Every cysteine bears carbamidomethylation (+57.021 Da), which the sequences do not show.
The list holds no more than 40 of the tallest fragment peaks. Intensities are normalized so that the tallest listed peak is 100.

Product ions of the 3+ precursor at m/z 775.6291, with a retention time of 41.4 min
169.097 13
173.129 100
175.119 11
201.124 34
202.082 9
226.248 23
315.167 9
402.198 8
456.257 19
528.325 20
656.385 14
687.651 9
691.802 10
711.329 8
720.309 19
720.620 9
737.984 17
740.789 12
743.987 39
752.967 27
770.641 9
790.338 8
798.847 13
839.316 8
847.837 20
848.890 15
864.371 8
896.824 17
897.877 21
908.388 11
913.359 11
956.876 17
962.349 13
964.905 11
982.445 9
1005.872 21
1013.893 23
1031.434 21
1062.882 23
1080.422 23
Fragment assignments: 175.12 y1 +R, 528.33 y4 +PQK, 656.39 y5 +Q, 839.32 y13++, 896.82 y14++ +D, 962.35 y15++ +M, 1062.88 y17++ +NS, 201.12 b2 +SL, 315.17 b3 +N, 402.20 b4 +S, 740.79 y12-H3PO4++, 847.84 y14-H3PO4++, 913.36 y15-H3PO4++, 956.88 y16-H3PO4++, 1013.89 y17-H3PO4++, 173.13 a2, 202.08 internal-NS
Match: SLNSMDVDS(ph)DS(ph)ENDQPQKR
Certainty: 99%
Molecular formula: C84H139N27O44P2S
Precursor error: -0.4 ppm
Share of listed intensity explained: 49%
Backbone bonds with an ion: 8 of 18
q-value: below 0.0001
Order not fixed by the main ion series: S1-L2, V7-D14, P16-K18

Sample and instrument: The sample was sourced from Arabidopsis thaliana. Experimental condition: strain: Col-0; genotype: wild type; material: root; treatment: abscisic acid (ABA); dose: 50 µM; time: 0 min; extract: phosphopeptide enrichment (HAMMOC). Digested with trypsin. Which instrument and fragmentation? Q Exactive and HCD.